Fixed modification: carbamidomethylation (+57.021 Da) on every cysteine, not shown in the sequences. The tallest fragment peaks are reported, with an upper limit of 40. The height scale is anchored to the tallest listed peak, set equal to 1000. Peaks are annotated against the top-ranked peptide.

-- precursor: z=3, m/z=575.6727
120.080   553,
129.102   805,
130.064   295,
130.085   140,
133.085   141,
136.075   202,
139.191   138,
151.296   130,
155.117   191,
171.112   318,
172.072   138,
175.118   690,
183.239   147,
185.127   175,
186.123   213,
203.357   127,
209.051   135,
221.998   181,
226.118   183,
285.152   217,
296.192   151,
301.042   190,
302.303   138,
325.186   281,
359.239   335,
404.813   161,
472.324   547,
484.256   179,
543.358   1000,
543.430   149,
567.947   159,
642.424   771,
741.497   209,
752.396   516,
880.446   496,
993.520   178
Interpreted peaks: 133.085 b3-H2O 2+; 175.118 y1; 186.123 b2; 325.186 internal PQV; 359.239 y3; 472.324 y4; 484.256 b9-NH3 2+; 543.358 y5; 642.424 y6; 741.497 y7
Peptide: GKPQVIEMTVVALLAR (confidence 90%)
Chemical formula: C77H137N21O21S | Monoisotopic mass: 1724.0019 Da | Error: -3.2 ppm | Bonds covered: 7 of 15 | Neutral mass: 1723.996 Da | Order taken from the database: G1-K2, P3-T9, L14-A15

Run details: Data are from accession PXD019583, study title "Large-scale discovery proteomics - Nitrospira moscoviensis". The sample was taken from Nitrospira moscoviensis. The sample: run type: fraction series; strain: M-1; genome: NZ_CP011801.1; material: cells; medium: NOB mineral salts medium with nitrite; setting: membrane bioreactor, steady state; extract: soluble protein fraction, high pH reversed-phase fractionated; fraction: high pH fraction 8. The proteins were cleaved with trypsin. MS instrument: Q Exactive.